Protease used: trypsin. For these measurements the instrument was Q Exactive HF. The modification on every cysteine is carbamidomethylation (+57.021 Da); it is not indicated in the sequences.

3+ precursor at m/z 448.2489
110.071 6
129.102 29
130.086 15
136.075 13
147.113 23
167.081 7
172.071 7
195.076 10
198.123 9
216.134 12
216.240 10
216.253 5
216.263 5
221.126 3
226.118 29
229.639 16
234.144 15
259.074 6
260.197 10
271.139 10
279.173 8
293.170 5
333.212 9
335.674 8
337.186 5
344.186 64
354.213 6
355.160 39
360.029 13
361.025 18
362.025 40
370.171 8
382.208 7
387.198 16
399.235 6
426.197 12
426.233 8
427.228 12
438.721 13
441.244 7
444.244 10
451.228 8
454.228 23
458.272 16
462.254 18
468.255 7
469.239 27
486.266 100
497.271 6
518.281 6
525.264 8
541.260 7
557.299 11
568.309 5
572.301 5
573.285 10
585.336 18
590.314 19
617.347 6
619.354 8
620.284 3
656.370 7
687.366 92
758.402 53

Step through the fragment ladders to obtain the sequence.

Precursor (3+) at m/z 448.2489: neutral mass 1341.725 Da.

y fragments, read from the C-terminus, starting with one water and one proton (19.018):
y1 147.113: +128.095 = K
y2 234.144: +87.031 = S
y3 333.212: +99.068 = V
y4 462.254: +129.042 = E
y5 590.314: +128.060 = Q
y6 687.366: +97.052 = P
y7 758.402: +71.036 = A
Last y -> MH+ (whole peptide): 584.33 = an unread stretch

The b series is read from the N-terminus and starts from a proton (1.007):
b2 216.134: +215.127 = possibly K + S (order not shown)
b4 387.198: +171.064 = possibly G + N (order not shown)
b5 486.266: +99.068 = V
b6 585.336: +99.070 = V
b7 656.370: +71.034 = A

Combined: [215.127 Da][171.064 Da]VVAPQEVSK. These steps give only the mass of each gap.

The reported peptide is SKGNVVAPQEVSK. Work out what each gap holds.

The gap of 215.127 is SK, calculated 215.127.
The gap of 171.064 is GN, calculated 171.064.
Peptide mass: 1341.725 Da (calculated).

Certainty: 0.99
Explained peaks: 147.113 -> y1+, 234.144 -> y2+, 333.212 -> y3+, 462.254 -> y4+, 590.314 -> y5+, 687.366 -> y6+, 344.186 -> y6++, 758.402 -> y7+, 216.134 -> b2+, 387.198 -> b4+, 486.266 -> b5+, 585.336 -> b6+, 293.170 -> b6++, 656.370 -> b7+, 441.244 -> b9++, 129.102 -> y1-H2O+, 130.086 -> y1-NH3+, 444.244 -> y4-H2O+, 572.301 -> y5-H2O+, 573.285 -> y5-NH3+, 335.674 -> y6-NH3++, 198.123 -> b2-H2O+, 370.171 -> b4-NH3+, 468.255 -> b5-H2O+, 469.239 -> b5-NH3+, 568.309 -> b6-NH3+, 458.272 -> a5+, 172.071 -> int(GN), 226.118 -> int(PQ), 271.139 -> int(GNV), 355.160 -> int(PQE), 399.235 -> int(KGNV), 426.197 -> int(APQE), 454.228 -> int(PQEV), 541.260 -> int(PQEVS)